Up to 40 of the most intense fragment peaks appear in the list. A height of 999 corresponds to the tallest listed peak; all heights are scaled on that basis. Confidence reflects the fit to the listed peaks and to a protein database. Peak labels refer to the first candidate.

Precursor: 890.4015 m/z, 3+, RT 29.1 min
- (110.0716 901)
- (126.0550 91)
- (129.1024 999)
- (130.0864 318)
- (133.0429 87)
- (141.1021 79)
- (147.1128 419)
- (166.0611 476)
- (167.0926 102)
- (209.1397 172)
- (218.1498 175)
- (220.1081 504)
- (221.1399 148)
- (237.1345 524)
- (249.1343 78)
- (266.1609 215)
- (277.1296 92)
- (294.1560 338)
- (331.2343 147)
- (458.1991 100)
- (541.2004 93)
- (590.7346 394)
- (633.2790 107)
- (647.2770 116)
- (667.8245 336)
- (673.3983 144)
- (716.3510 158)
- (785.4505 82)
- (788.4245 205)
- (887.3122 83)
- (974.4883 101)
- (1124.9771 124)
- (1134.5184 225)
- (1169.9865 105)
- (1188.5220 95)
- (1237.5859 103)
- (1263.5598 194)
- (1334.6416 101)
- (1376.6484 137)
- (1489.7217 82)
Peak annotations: 147.11 y1 +K, 218.15 y2 +A, 331.23 y3 +L, 673.40 y6 +RAD, 788.42 y7 +D, 974.49 y9 +AD, 1134.52 y10 +C(cam), 1263.56 y11 +E, 1376.65 y12 +L, 1489.72 y13 +L, 1188.52 y20++, 294.16 b2 +(cam)-VH, 590.73 b9++, 647.28 b10++ +L, 1169.99 b19++, 130.09 y1-NH3, 129.10 a1, 266.16 a2, 458.20 ADDR internal, 110.07 Imm-H, 133.04 Imm-C(cam)
Match: (cam)-VHKEC(cam)C(cam)HGDLLEC(cam)ADDRADLAK
Confidence: 30%
Other candidates: VH(cam)KEC(cam)C(cam)HGDLLEC(cam)ADDRADLAK (25%); VHKEC(cam)C(cam)H(cam)GDLLEC(cam)ADDRADLAK (10%)
Neutral mass: 2668.183 Da

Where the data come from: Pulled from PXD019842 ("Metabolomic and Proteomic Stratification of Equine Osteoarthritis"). Derived from Equus caballus. Experimental condition: material: synovial fluid; extract: native (no depletion). The digest was prepared with trypsin. The mass spectrometer was Q Exactive.